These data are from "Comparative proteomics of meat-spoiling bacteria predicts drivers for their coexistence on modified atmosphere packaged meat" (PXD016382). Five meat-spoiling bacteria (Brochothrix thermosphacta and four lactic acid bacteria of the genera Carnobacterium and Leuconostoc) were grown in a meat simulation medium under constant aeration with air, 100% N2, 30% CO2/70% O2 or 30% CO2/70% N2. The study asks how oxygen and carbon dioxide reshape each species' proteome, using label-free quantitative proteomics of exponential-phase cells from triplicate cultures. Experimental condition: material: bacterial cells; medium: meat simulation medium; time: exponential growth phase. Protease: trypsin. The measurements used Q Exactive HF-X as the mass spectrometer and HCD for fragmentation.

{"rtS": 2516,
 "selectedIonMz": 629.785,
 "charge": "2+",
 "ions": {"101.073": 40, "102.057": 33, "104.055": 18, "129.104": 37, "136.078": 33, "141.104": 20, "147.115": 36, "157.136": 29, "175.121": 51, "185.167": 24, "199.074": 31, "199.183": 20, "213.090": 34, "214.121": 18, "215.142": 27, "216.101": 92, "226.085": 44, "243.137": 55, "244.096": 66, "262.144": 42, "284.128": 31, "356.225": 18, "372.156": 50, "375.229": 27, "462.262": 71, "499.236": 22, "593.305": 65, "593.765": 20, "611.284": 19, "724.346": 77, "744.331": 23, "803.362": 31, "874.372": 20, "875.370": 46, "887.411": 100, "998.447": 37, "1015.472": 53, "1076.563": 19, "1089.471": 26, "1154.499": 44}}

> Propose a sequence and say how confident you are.
NEQYMMSLDK (confidence 0.99)

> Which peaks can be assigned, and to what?
101.073 [imm. Q], 102.057 [imm. E], 104.055 [imm. M], 129.104 [y1-H2O+], 136.078 [imm. Y], 147.115 [y1+], 216.101 [a2+], 226.085 [b2-H2O+], 244.096 [b2+], 262.144 [y2+], 372.156 [b3+], 375.229 [y3+], 462.262 [y4+], 499.236 [y8-H2O++], 593.305 [y5+], 724.346 [y6+], 887.411 [y7+], 998.447 [y8-NH3+], 1015.472 [y8+]

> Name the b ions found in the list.
b2 and b3.